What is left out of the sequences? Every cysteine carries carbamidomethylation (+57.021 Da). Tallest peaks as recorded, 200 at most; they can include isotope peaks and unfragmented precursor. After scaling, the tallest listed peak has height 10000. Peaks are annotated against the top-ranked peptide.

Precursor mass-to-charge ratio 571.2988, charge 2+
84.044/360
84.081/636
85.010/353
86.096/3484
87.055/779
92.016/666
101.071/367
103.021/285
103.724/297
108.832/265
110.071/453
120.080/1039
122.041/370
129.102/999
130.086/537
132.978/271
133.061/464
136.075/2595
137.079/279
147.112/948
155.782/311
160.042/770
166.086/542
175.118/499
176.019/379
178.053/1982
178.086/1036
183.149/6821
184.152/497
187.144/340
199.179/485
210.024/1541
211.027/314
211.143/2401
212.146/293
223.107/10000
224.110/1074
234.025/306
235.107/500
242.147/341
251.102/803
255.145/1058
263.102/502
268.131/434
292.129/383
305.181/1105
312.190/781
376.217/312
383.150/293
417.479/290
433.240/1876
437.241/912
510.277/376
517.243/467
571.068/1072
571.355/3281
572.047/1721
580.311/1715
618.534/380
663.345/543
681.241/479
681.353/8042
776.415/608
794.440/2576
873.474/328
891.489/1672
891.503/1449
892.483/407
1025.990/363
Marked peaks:
y1 +K: 147.112
y3 +GT: 305.181
y4 +A: 376.217
y5 +G: 433.240
y6 +F: 580.311
y7 +T: 681.353
y8 +L: 794.440
y9 +P: 891.489
b2 +SY: 251.102
y1-H2O: 129.102
y1-NH3: 130.086
y7-H2O: 663.345
y9-H2O: 873.474
y9-H2O^2: 437.241
a2: 223.107
internal PL-CO: 183.149
internal PL: 211.143
internal PLT: 312.190
K-NH3 immonium: 84.081
L/I immonium: 86.096
F immonium: 120.080
Y immonium: 136.075
Y immonium+i: 137.079
internal PL-CO+i: 184.152
internal PL+i: 212.146
a2+i: 224.110
Peptide call: SYPLTFGAGTK, probability 99%
Calculated monoisotopic mass: 1140.5815 Da
Precursor error: +1.3 ppm
Explained intensity: 65%
Bond coverage: 8 of 10
Measured neutral mass: 1140.583 Da
Specificity: one end was not made by the enzyme
Residues whose order the peaks leave open: S1-Y2, G9-T10

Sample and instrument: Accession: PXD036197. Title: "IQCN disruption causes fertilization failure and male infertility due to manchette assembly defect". Species of origin: Mus musculus. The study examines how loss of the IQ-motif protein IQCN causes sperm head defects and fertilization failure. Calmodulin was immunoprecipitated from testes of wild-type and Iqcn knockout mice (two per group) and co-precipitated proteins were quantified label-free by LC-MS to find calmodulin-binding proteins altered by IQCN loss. Sample conditions: strain: C57BL/6J; material: testis; time: 8 weeks of age; extract: calmodulin immunoprecipitation eluate. The peptides come from proteins digested with trypsin. Data were collected on Q Exactive HF. Note that fragments of known charge are reported as if singly charged.